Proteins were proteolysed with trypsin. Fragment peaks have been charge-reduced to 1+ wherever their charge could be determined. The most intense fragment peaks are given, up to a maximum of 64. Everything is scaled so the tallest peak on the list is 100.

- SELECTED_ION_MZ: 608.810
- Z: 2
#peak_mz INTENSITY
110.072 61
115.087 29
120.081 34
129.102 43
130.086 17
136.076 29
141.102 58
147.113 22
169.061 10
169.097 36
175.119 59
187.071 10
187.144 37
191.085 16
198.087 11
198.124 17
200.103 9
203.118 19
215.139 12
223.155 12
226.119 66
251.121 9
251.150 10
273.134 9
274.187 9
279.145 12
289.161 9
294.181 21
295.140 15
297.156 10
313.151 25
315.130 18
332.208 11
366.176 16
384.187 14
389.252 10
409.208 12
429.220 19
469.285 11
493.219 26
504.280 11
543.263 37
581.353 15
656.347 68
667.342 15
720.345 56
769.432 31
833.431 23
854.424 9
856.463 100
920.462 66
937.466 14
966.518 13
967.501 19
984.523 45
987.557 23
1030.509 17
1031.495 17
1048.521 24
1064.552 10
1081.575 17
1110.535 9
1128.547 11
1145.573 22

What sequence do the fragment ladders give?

The precursor appears at m/z 608.810 with charge 2+; its neutral mass is 1215.605 Da.

y series | from C-terminus | start H2O + H+ (19.018):
y1 175.119: +156.101 = R
y2 289.161: +114.042 = N
y4 493.219: +204.058 = tentatively G + M(+15.99), order unknown
y6 720.345: +227.126 = tentatively A + R, or L/I + N, or Q + V, order unknown
y7 833.431: +113.086 = L/I
y8 920.462: +87.031 = S
y9 1048.521: +128.059 = Q
y10 1145.573: +97.052 = P
Step from the final y ion to the whole peptide (MH+): 71.04 = A

b ions: N-terminus first, starting mass one proton (1.007):
b2 169.097: +168.090 = tentatively A + P, order unknown
b3 297.156: +128.059 = Q
b4 384.187: +87.031 = S

These steps get as far as APQSL[gap 227.126][gap 204.058]NR, leaving the gaps open. L = Leu or Ile.

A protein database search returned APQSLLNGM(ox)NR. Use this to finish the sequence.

The gap of 227.126 is LN, calculated 227.127.
The gap of 204.058 is GM(ox), calculated 204.057.
Peptide mass: 1215.603 Da (calculated).

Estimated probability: 99%
Annotation:
m/z 141.10: a(2)
m/z 169.10: b(2)
m/z 175.12: y(1)
m/z 279.15: b(3)-H2O
m/z 289.16: y(2)
m/z 295.14: internal PQS-H2O
m/z 297.16: b(3)
m/z 313.15: internal PQS
m/z 366.18: b(4)-H2O
m/z 384.19: b(4)
m/z 429.22: y(4)-CH4SO
m/z 493.22: y(4)
m/z 543.26: y(5)-CH4SO
m/z 656.35: y(6)-CH4SO
m/z 720.35: y(6)
m/z 769.43: y(7)-CH4SO
m/z 833.43: y(7)
m/z 856.46: y(8)-CH4SO
m/z 920.46: y(8)
m/z 984.52: y(9)-CH4SO
m/z 1030.51: y(9)-H2O
m/z 1031.50: y(9)-NH3
m/z 1048.52: y(9)
m/z 1081.58: y(10)-CH4SO
m/z 1128.55: y(10)-NH3
m/z 1145.57: y(10)